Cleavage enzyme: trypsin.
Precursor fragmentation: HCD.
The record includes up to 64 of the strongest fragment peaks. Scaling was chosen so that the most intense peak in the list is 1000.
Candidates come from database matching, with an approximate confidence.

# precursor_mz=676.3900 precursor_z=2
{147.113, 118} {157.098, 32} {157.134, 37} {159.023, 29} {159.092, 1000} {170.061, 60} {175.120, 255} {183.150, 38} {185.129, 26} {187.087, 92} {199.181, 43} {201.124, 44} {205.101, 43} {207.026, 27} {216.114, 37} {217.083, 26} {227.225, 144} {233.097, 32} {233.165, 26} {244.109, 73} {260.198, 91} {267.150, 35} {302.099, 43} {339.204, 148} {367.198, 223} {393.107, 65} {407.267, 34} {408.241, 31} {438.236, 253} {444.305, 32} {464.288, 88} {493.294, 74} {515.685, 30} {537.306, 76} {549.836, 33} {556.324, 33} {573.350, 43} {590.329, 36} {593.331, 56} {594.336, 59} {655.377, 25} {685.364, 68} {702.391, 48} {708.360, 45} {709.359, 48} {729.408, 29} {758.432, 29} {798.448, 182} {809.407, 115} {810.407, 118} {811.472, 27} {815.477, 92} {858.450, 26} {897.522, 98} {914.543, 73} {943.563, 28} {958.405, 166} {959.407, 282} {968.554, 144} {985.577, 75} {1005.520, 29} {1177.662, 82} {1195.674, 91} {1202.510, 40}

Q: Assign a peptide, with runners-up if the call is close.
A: (pyro)-QAAIAVLEELRR
How sure: almost certain, 99%

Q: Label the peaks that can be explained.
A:
* 175.120 = y(1)
* 339.204 = a(4)
* 367.198 = b(4)
* 408.241 = y(6)^2
* 438.236 = b(5)
* 444.305 = y(3)
* 493.294 = y(8)^2
* 537.306 = b(6)
* 549.836 = y(9)^2
* 556.324 = y(4)-NH3
* 573.350 = y(4)
* 685.364 = y(5)-NH3
* 702.391 = y(5)
* 798.448 = y(6)-NH3
* 815.477 = y(6)
* 897.522 = y(7)-NH3
* 914.543 = y(7)
* 968.554 = y(8)-NH3
* 985.577 = y(8)
* 1177.662 = b(11)